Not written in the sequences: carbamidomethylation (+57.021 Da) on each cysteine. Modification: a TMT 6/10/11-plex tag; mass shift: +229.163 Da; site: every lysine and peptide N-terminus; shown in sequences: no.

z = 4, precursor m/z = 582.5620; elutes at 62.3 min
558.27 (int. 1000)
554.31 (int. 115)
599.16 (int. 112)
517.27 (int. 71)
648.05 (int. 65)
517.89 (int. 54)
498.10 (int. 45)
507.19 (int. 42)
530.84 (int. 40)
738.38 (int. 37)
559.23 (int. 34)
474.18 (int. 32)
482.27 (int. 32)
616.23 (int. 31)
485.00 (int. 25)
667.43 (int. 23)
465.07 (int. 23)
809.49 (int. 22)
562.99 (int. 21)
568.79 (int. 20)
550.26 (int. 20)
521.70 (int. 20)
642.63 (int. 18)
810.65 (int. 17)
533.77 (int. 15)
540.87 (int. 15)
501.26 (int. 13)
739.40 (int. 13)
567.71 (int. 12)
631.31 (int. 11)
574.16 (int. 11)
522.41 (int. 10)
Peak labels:
ion	m/z
precursor-98^4	558.27
b12^3	554.31
b8-98^2	599.16
y10^2	517.27
y7	738.38
y4	482.27
b6-98^2	485.00
y6	667.43
y8	809.49
y7 isotope	739.40
Interpretation: GTKPGS[+79.9663]LDSHAAGQPLPR, 65% / GT[+79.9663]KPGSLDSHAAGQPLPR, 30%
The doubt is over which residue is modified.

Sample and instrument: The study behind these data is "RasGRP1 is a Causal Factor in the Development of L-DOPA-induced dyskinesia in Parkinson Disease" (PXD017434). Sample organism: Mus musculus. Experimental condition: material: striatum; treatment: L-DOPA; extract: phosphopeptide enrichment (Fe-NTA). Enzyme: trypsin. The fragmentation method was CID, and the measurements were made on Orbitrap Fusion. Fragment masses are of low resolution, good to about 0.5 m/z.